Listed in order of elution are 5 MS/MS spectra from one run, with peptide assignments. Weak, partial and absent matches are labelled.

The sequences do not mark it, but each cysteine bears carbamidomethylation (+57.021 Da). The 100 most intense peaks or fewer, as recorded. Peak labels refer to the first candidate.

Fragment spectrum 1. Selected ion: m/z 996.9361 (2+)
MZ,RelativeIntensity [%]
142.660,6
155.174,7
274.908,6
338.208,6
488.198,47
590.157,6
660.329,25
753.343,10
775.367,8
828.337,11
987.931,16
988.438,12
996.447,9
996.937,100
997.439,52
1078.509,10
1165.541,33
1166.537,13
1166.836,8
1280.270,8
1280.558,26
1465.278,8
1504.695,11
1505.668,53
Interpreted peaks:
y6: 660.329
y7 +D: 775.367
y10 +TTT: 1078.509
y11 +S: 1165.541
y12 +N(deam): 1280.558
y14 +PQ: 1505.668
y14^2+: 753.343
b4: 488.198
b7 +PQN(deam): 828.337
precursor-H2O^2+: 987.931
precursor^2+: 996.937
precursor-H2O^2+ isotope: 988.438
precursor^2+ isotope: 997.439
y11 isotope: 1166.537
Proposed peptide: EKDDPQN(deam)STTTDTGETPR (90%)
Modified residues: deamidation on N7
Theoretical neutral mass: 1991.8556 Da
Cleavages seen: 6 of 17
Protein match: Colicin I receptor (cirA, P17315)
Organism: Escherichia coli
Neutral mass: 1991.858 Da

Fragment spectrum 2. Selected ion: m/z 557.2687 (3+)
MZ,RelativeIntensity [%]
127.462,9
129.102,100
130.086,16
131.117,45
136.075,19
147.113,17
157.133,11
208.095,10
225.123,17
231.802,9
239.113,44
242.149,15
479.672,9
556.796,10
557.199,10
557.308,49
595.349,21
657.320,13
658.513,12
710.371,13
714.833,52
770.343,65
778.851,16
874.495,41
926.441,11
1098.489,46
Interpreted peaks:
y1 +K: 147.113
y5: 595.349
y6 +D: 710.371
y8 +DT: 926.441
y10 +GN(deam): 1098.489
y12^2+ +SK: 657.320
y13^2+ +D: 714.833
y14^2+ +Q: 778.851
b2 +LQ: 242.149
y1-H2O: 129.102
y1-NH3: 130.086
y14-NH3^2+: 770.343
b2-NH3: 225.123
immonium Y: 136.075
Proposed peptide: LQDSKGN(deam)DTDTYALK (95%)
Modified residues: deamidation on N7
Theoretical neutral mass: 1668.7843 Da
Cleavages seen: 8 of 14
Protein match: Flagellin (fliC, P04949)
Organism: Escherichia coli
Neutral mass: 1668.784 Da

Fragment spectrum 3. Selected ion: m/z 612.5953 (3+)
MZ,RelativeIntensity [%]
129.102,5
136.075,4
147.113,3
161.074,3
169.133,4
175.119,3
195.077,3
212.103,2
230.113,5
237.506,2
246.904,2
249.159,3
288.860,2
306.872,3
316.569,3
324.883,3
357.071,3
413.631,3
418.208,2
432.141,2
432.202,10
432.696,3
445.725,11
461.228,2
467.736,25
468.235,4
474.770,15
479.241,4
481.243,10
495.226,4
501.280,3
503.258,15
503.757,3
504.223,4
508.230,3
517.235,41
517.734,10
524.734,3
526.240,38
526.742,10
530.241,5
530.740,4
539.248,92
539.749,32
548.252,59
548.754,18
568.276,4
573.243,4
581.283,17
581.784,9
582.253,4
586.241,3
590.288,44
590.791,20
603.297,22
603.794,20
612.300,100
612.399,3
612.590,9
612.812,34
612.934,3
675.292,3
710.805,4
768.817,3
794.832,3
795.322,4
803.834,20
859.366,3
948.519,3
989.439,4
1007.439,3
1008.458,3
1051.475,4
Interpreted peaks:
y1 +R: 175.119
y10^2+: 582.253
y11^2+ +W: 675.292
y12^2+ +A: 710.805
y14^2+ +AD: 803.834
b2 +TQ: 230.113
y5-NH3: 581.283
y10-H2O^2+: 573.243
y14-H2O^2+: 794.832
y14-NH3^2+: 795.322
b2-H2O: 212.103
Proposed peptide: TQADAWDINQGHQSAR and a calcium ion in place of two protons (+37.947 Da), position not fixed by the fragments (40%)
Neutral mass: 1834.764 Da

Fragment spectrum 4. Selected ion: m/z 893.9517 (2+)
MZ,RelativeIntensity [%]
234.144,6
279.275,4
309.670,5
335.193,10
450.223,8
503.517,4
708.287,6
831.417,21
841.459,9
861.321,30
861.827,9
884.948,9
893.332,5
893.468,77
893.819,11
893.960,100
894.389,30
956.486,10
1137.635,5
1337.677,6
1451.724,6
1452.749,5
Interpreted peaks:
y2 +SK: 234.144
y3 +T: 335.193
y4 +D: 450.223
y8: 831.417
b7: 841.459
b8 +N(deam): 956.486
b12: 1337.677
precursor-H2O^2+: 884.948
Proposed peptide: RENQSLLN(deam)GPQVDTSK (75%)
Neutral mass: 1785.889 Da

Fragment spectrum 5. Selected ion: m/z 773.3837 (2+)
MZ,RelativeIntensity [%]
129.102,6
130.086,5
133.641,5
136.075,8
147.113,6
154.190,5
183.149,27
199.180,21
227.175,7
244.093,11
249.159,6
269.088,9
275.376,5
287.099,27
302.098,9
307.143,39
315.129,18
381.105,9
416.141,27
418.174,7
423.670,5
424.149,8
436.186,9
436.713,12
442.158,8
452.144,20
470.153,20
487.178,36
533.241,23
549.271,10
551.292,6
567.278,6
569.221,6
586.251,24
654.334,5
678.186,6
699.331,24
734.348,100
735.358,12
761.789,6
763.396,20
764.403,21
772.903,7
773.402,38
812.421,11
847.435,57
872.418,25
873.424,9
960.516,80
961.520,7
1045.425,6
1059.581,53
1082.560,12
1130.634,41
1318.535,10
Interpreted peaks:
y1 +K: 147.113
y2 +C: 307.143
y3 +E: 436.186
y4 +L: 549.271
y6 +GQ: 734.348
y7 +I: 847.435
y8 +L: 960.516
y9 +V: 1059.581
y10 +A: 1130.634
b3 +N(deam)GN: 287.099
b4 +E: 416.141
b5 +A: 487.178
b6 +V: 586.251
b7 +L: 699.331
b8 +I: 812.421
y1-H2O: 129.102
y1-NH3: 130.086
y3-H2O: 418.174
b3-H2O: 269.088
b5-NH3: 470.153
b6-NH3: 569.221
internal LI-CO: 199.180
internal LI: 227.175
internal NE: 244.093
internal NEA: 315.129
y6 isotope: 735.358
y8 isotope: 961.520
Proposed peptide: N(deam)GNEAVLIGQLECK (75%); NGN(deam)EAVLIGQLECK (20%)
Protein match: HTH-type transcriptional repressor AllR (allR, P0ACN6)
Organism: Escherichia coli
Neutral mass: 1544.753 Da

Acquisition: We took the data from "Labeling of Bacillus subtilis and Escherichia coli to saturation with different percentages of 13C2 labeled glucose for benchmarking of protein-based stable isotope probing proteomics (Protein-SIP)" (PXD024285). Species in the dataset: Escherichia coli and Bacillus subtilis subsp. subtilis 6051-HGW. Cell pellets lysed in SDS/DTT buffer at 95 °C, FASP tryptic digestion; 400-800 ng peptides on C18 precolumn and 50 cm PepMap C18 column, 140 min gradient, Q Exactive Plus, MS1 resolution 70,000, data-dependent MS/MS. Sample details: strain: K12; material: cells; medium: M9 minimal medium with glucose; treatment: glucose-2-13C labeling; dose: 0% 13C2 glucose (natural abundance). Proteolytic enzyme: trypsin. MS/MS on Q Exactive Plus, fragmentation by HCD.